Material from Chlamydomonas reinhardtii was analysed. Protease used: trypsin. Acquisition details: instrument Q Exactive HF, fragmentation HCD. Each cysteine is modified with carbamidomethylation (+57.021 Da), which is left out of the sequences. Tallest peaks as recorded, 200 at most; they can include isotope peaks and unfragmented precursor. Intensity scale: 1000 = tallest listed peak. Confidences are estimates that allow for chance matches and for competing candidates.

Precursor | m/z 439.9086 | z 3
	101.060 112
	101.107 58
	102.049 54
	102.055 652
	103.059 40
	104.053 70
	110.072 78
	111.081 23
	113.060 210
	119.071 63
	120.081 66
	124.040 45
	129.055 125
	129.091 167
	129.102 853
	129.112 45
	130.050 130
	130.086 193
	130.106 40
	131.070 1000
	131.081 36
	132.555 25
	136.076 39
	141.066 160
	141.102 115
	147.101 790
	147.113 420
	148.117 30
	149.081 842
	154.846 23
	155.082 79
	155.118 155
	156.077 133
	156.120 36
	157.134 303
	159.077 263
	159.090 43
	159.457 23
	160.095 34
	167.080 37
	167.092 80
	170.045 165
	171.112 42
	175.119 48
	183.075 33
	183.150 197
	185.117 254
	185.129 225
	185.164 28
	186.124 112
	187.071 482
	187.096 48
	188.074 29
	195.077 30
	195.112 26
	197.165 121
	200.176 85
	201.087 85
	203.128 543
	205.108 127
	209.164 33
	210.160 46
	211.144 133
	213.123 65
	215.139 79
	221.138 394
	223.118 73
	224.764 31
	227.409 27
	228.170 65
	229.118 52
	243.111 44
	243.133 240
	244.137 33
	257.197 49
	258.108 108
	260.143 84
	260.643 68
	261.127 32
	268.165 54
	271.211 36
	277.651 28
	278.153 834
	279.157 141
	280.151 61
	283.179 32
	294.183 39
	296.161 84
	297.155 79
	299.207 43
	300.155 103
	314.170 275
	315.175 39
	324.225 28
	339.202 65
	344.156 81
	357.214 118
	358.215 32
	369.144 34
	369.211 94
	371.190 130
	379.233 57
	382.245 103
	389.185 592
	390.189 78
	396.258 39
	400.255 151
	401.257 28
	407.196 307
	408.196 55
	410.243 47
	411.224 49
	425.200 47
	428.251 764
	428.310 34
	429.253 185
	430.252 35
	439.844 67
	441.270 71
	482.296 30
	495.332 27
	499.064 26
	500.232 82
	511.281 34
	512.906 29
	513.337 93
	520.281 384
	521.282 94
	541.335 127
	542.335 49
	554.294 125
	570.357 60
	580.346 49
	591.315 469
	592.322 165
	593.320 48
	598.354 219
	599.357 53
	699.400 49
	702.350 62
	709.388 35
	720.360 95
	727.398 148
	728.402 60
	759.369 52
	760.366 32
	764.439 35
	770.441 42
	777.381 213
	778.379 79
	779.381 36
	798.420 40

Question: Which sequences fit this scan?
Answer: KVEALGEALEMK - 99%

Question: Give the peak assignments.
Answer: y1 (147.113); y2 (278.153); y3 (407.196); y4 (520.281); y5 (591.315); y5^2+ (296.161); y6 (720.360); y7 (777.381); b2 (228.170); b3 (357.214); b4 (428.251); b5 (541.335); b6 (598.354); b7 (727.398); y1-18 (129.102); y1-17 (130.086); y2-18 (260.143); y2-17 (261.127); y3-18 (389.185); y6-18 (702.350); y7-18 (759.369); b2-18 (210.160); b2-17 (211.144); b3-18 (339.202); b4-18 (410.243); b4-17 (411.224); b6-18 (580.346); b7-18 (709.388); a1 (101.107); a2 (200.176); a4 (400.255); a5 (513.337); a6 (570.357); a7 (699.400); internal-GEA (258.108); internal-VEA (300.155); internal-EAL (314.170); internal-EALG (371.190); imm E (102.055); imm M (104.053); imm E M+1 (103.059); y1 M+1 (148.117); y2 M+1 (279.157); internal-EAL M+1 (315.175); b3 M+1 (358.215); y3-18 M+1 (390.189); a4 M+1 (401.257); y3 M+1 (408.196); b4 M+1 (429.253); y4 M+1 (521.282); b5 M+1 (542.335); y5 M+1 (592.322); y5 M+2 (593.320); b6 M+1 (599.357); b7 M+1 (728.402); y7-18 M+1 (760.366); y7 M+1 (778.379); y7 M+2 (779.381)

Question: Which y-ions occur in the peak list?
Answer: y1, y2, y3, y4, y5, y6 and y7.

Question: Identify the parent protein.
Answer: Dynein regulatory complex subunit 4 (DRC4, Q7XJ96), residues 369 to 380 (not unique: other genes encoding it, 1).